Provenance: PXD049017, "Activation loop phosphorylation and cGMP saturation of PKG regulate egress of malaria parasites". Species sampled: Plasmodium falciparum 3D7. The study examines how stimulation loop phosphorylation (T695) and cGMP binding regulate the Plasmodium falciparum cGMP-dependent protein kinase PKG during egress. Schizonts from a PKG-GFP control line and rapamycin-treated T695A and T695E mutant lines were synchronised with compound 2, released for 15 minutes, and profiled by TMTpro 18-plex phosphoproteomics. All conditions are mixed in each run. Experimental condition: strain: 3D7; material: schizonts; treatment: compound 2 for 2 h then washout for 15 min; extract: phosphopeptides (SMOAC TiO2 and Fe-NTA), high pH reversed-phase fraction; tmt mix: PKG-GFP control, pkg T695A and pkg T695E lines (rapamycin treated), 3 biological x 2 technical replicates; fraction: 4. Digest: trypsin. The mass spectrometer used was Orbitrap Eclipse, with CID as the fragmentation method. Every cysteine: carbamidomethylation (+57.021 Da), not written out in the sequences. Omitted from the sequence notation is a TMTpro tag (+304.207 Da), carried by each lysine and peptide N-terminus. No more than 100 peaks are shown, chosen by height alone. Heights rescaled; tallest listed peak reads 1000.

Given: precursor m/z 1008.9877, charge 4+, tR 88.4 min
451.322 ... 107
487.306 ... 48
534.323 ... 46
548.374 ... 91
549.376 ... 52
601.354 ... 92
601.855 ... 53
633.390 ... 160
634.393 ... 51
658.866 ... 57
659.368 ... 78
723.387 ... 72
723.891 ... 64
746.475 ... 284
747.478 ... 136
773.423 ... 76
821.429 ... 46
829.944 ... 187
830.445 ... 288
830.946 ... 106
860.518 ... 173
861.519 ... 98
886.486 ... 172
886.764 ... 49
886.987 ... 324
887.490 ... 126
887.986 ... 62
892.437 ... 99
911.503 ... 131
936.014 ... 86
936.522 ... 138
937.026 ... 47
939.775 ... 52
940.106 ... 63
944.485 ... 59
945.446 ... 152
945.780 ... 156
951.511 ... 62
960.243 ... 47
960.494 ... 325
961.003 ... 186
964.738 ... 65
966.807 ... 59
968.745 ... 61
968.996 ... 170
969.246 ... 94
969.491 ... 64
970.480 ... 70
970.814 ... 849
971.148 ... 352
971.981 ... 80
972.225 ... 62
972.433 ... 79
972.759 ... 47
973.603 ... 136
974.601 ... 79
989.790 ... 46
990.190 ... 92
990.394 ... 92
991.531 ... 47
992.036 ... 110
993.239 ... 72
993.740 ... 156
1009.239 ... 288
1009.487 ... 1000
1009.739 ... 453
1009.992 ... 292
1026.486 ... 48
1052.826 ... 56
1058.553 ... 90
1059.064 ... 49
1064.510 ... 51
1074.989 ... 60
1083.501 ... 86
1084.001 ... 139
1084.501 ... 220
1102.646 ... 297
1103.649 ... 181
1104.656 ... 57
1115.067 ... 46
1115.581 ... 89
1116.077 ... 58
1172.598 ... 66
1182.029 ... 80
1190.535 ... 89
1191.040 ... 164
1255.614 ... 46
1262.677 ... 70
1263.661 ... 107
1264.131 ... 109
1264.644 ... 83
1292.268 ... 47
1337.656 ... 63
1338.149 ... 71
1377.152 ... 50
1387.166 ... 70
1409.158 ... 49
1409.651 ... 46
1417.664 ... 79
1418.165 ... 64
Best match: QTVINLECM[+15.9949]S[+79.9663]NNNDEVINVEDVHRETQK, 99%
Elemental formula: C151[13C]14H273N44[15N]4O62PS2
Calculated monoisotopic mass: 4031.9215 Da
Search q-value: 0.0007
Precursor neutral mass: 4031.922 Da
Order not fixed by the main ion series: Q1-T2, M9-N12, N13-E15, N18-V19, V22-Q27
Peak labels: 451.32 y1, 534.32 b2, 601.35 y7++, 601.86 y7++ isotope, 633.39 b3, 634.39 b3 isotope, 658.87 y8++, 659.37 y8++ isotope, 723.39 y9++, 723.89 y9++ isotope, 746.48 b4, 747.48 b4 isotope, 821.43 y11-NH3++, 829.94 y11++, 830.45 y11++ isotope, 830.95 y11++ 2nd isotope, 860.52 b5, 861.52 b5 isotope, 886.49 y12++, 886.99 y12++ isotope, 887.49 y12++ 2nd isotope, 887.99 y12++ 3rd isotope, 936.01 y13++, 936.52 y13++ isotope, 937.03 y13++ 2nd isotope, 973.60 b6, 974.60 b6 isotope, 991.53 y14-H2O++, 992.04 y14-NH3++, 1102.65 b7, 1103.65 b7 isotope, 1104.66 b7 2nd isotope, 1115.07 y16++, 1262.68 b8